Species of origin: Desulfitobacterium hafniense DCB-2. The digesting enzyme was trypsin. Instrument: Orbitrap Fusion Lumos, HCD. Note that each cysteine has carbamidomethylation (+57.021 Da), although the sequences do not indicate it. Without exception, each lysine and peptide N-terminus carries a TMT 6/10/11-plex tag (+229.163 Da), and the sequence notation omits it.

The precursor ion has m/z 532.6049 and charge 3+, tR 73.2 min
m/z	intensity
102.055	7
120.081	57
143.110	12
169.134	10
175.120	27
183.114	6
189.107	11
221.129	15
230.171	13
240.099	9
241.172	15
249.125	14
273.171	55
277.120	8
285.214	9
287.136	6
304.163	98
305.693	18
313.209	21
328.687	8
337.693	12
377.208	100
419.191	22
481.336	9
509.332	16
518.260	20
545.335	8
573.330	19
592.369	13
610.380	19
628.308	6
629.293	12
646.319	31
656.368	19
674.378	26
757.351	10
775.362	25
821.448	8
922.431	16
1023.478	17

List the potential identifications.
1) M(+15.99)PVTFEQVDER (confidence 99%)

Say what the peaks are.
- immonium E, 102.06
- immonium F, 120.08
- y1, 175.12
- int(TF-CO), 221.13
- intact tag, 230.17
- int(TF), 249.13
- int(FE), 277.12
- y2-NH3, 287.14
- y2, 304.16
- b1, 377.21
- y3, 419.19
- b3-CH4SO, 509.33
- y4, 518.26
- a3, 545.34
- b3, 573.33
- b4-CH4SO, 610.38
- y5-H2O, 628.31
- y5-NH3, 629.29
- y5, 646.32
- b4-H2O, 656.37
- b4, 674.38
- y6-H2O, 757.35
- y6, 775.36
- b5, 821.45
- y7, 922.43
- y8, 1023.48

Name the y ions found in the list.
y1, y2, y3, y4, y5, y6, y7 and y8.

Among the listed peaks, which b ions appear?
b1, b3, b4 and b5.

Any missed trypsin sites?
No missed sites.